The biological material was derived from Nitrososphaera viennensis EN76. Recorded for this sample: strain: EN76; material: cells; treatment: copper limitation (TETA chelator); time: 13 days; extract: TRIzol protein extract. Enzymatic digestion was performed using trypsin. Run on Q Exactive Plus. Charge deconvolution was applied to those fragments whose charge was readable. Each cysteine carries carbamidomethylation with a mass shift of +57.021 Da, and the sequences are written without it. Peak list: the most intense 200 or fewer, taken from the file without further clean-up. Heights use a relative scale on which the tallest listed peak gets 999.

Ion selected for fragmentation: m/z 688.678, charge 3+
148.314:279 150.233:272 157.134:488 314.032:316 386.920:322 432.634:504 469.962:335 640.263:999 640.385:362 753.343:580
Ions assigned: a2 at 157.134 | y6 at 640.263 | y7 at 753.343
Putative peptide: ALEDSGADIVLNLISSGM(ox)DK, probability 60% or other, probability 40%
Neutral mass: 2063.012 Da